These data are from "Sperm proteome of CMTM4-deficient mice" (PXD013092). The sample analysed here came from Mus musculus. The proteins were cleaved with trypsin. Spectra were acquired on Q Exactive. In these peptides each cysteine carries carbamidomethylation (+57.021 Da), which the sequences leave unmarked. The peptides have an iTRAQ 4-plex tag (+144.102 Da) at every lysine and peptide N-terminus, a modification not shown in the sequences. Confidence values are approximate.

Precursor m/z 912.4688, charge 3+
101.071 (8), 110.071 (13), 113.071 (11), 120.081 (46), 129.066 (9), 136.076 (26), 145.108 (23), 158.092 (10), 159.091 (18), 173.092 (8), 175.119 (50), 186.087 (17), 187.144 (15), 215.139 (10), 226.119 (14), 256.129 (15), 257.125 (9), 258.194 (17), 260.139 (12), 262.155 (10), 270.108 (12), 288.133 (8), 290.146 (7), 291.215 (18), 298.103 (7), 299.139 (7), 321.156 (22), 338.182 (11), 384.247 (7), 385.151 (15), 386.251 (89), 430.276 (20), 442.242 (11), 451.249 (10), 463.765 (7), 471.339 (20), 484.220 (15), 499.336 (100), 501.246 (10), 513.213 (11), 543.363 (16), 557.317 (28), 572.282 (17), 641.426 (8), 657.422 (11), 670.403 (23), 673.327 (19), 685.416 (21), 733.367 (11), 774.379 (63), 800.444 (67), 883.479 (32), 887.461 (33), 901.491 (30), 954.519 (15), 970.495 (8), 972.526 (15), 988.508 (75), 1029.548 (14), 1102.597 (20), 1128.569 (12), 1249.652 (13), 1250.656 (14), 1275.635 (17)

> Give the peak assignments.
175.119: y(1) +R | 338.182: y(2) +Y | 501.246: y(3) +Y | 258.194: b(1) +L | 386.251: b(2) +Q | 499.336: b(3) +I | 685.416: b(4) +W | 800.444: b(5) +D | 901.491: b(6) +T | 972.526: b(7) +A | 1029.548: b(8) +G | 158.092: y(1)-NH3 | 321.156: y(2)-NH3 | 484.220: y(3)-NH3 | 883.479: b(6)-H2O | 954.519: b(7)-H2O | 471.339: a(3) | 657.422: a(4) | 129.066: int AG | 173.092: int TA | 186.087: int GQ | 187.144: int TI-CO | 215.139: int TI | 257.125: int AGQ | 101.071: imm(Q) | 120.081: imm(F) | 136.076: imm(Y) | 159.091: imm(W) | 145.108: intact tag

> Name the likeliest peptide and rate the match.
LQIWDTAGQERFRTITSSYYR [near certain]

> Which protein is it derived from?
Ras-related protein Rab-1A (Rab1a, P62821), residues 62 to 82; the same sequence is also encoded elsewhere (other genes: 1).

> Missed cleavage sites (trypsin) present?
It contains 2, located after R11 and R13.